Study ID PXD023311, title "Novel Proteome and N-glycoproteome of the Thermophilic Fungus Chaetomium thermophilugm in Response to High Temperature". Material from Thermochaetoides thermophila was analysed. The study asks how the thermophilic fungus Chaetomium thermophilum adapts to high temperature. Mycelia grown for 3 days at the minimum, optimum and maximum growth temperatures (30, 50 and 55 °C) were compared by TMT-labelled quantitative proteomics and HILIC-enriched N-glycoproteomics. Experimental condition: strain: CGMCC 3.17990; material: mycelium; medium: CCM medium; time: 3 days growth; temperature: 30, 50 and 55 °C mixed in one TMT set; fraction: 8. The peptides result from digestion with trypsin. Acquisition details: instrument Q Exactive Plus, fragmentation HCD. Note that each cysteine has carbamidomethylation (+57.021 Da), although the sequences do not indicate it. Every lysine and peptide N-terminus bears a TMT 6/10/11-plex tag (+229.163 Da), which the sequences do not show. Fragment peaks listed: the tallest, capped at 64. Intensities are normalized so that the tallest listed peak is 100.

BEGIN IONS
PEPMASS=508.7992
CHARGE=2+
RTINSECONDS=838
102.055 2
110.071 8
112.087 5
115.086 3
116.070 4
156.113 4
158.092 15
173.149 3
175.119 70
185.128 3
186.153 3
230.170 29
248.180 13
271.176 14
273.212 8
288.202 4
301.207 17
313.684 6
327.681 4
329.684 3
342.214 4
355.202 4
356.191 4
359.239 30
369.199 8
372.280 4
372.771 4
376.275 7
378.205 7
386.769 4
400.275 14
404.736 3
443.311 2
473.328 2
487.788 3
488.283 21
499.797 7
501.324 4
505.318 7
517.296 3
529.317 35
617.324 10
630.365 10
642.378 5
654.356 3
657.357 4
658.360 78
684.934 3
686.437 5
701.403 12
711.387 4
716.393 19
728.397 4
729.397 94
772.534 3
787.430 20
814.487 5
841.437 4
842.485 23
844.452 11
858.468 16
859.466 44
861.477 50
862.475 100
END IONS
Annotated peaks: 175.119 y1, 288.202 y2, 359.239 y3, 488.283 y4, 617.324 y5, 716.393 y6, 301.207 b1, 400.275 b2, 529.317 b3, 658.360 b4, 729.397 b5, 842.485 b6, 158.092 y1-NH3, 271.176 y2-NH3, 342.214 y3-NH3, 711.387 b5-H2O, 273.212 a1, 372.280 a2, 501.324 a3, 630.365 a4, 701.403 a5, 814.487 a6, 499.797 p-H2O²⁺, 185.128 internal AL, 102.055 immonium E, 112.087 immonium R-NH3, 230.170 tag ion
Call: AVEEALR
Conf.: near certain
Molecular formula: C41[13C]4H78N11[15N]O14
Calculated monoisotopic mass: 1015.5865 Da
Precursor mass error: -2.6 ppm
Bonds covered: 6 of 6
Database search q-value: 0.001
Precursor neutral mass: 1015.584 Da
Stretches of unproven order: none